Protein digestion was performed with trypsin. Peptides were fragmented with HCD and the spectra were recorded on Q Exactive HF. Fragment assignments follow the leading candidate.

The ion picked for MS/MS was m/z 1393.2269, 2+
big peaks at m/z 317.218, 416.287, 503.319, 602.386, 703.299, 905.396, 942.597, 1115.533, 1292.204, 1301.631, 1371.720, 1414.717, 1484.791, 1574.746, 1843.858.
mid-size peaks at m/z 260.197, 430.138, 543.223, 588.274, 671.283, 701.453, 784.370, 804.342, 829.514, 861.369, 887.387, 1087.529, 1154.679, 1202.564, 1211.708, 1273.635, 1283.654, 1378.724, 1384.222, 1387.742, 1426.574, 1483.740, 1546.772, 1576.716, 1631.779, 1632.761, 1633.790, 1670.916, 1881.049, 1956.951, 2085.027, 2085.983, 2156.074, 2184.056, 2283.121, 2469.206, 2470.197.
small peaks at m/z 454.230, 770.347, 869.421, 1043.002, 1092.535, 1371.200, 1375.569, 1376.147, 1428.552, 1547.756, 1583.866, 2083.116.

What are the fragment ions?
y2 +IK at 260.197; y3 +G at 317.218; y4 +V at 416.287; y5 +S at 503.319; y6 +V at 602.386; y7 +V at 701.453; y8 +Q at 829.514; y9 +I at 942.597; y11 +PD at 1154.679; y12 +G at 1211.708; y13 +C[Carbamidomethyl] at 1371.720; y15 +VL at 1583.866; y16 +S at 1670.916; y18 +PL at 1881.049; y24++ at 1292.204; b5 at 588.274; b6 +D at 703.299; b7 +T at 804.342; b8 +T at 905.396; b10 +PL at 1115.533; b11 +S at 1202.564; b12 +V at 1301.631; b13 +L at 1414.717; b14 +C[Carbamidomethyl] at 1574.746; b15 +G at 1631.779; b17 +PD at 1843.858; b18 +I at 1956.951; b19++ +Q at 1043.002; b20 +V at 2184.056; b20++ at 1092.535; b21 +V at 2283.121; b23 +SV at 2469.206; b8-H2O at 887.387; a12 at 1273.635; a20 at 2156.074; prec-H2O++ at 1384.222; internal C[Carbamidomethyl]GPD at 430.138; internal PDIQ at 454.230; b23 isotope at 2470.197

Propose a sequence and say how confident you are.
* SDTQRDTTPLSVLC[Carbamidomethyl]GPDIQVVSVGIK	0.99

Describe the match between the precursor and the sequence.
Computed m/z 1393.2237, giving +2.3 ppm error.

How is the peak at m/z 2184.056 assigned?
Identity of m/z 2184.056: b20 - the first 20 residues (SDTQRDTTPLSVLCGPDIQV), charge 1+.

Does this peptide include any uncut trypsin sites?
missed=1; after R5.

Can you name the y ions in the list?
y2, y3, y4, y5, y6, y7, y8, y9, y11, y12, y13, y15, y16, y18 and y24.